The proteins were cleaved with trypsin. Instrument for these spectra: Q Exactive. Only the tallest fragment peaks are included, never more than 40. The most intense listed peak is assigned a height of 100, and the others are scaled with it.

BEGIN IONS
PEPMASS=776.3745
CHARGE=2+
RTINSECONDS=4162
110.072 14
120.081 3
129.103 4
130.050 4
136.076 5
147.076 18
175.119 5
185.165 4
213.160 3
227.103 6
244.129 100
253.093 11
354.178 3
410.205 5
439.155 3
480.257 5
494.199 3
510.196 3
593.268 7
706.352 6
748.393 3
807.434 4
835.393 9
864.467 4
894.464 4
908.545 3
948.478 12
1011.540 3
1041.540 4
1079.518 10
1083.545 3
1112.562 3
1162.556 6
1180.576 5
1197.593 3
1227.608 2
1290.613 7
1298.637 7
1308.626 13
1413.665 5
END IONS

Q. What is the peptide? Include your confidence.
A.
1) SPDGHVLELMTQPQ, 99%

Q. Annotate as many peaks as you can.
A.
- 244.129: y2
- 147.076: y1
- 110.072: imm(H)
- 1308.626: b12
- 948.478: b9
- 1079.518: b10
- 835.393: b8
- 1290.613: b12-H2O
- 593.268: b6
- 1162.556: b11-H2O
- 227.103: y2-NH3
- 706.352: b7
- 1180.576: b11
- 130.050: y1-NH3
- 185.165: int VL-CO
- 354.178: y3-H2O
- 213.160: int VL
- 494.199: b5

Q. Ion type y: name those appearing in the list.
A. y1 and y2.